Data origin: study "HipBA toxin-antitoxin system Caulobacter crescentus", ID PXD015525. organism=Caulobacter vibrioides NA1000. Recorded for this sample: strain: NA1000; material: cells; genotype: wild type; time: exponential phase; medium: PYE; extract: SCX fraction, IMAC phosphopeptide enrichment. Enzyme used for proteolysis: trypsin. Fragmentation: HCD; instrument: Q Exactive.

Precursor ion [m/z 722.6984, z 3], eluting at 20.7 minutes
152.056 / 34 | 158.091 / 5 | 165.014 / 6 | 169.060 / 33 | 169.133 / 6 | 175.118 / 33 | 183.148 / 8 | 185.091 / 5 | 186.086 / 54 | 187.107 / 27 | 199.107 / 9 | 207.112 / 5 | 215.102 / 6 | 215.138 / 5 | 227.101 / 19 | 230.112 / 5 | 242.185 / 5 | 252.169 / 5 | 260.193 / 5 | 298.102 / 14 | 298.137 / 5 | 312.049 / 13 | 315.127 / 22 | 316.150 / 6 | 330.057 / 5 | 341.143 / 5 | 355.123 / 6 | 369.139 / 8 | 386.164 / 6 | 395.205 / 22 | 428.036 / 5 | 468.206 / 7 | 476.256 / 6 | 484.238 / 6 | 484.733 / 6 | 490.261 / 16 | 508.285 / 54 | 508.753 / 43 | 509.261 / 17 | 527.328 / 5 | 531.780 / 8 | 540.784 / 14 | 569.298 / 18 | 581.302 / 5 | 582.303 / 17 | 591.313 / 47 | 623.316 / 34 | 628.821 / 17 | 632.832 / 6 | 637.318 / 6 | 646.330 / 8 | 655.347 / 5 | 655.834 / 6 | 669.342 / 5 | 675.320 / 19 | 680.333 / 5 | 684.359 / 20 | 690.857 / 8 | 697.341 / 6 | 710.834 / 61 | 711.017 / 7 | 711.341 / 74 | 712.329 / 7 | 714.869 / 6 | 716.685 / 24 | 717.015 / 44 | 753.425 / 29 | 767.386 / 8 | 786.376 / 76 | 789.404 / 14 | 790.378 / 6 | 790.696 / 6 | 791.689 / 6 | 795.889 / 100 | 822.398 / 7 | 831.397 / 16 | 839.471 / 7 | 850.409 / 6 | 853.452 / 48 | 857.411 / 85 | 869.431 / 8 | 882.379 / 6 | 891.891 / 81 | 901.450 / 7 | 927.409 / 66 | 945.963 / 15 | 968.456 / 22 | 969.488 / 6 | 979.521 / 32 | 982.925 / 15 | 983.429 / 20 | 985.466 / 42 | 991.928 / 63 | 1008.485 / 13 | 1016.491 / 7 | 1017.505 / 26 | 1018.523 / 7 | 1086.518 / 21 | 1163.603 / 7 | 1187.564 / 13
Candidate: [Formyl]-KLTRPEPETTQAYDLGYR
Reliability: 0.75
Could also be: K[Formyl]LTRPEPETTQAYDLGYR 0.10; other 0.15
Protein match: TonB-dependent receptor (CCNA_00210, A0A0H3C4Q2) | Protein positions: 588-605 | Measured neutral mass: 2165.073 Da
Annotation (best match):
mz,ion
175.12,y1
395.21,y3
508.29,y4
623.32,y5
786.38,y6
857.41,y7
985.47,y8
1086.52,y9
1187.56,y10
527.33,b4
753.43,b6
979.52,b8
490.26,b8++
540.78,b9++
591.31,b10++
655.35,b11++
690.86,b12++
158.09,y1-NH3
968.46,y8-NH3
484.24,y8-H2O++
484.73,y8-NH3++
252.17,b2-H2O
531.78,b9-H2O++
1163.60,b10-H2O
582.30,b10-H2O++
646.33,b11-H2O++
242.19,a2
716.69,prec-H2O+++
717.02,prec-NH3+++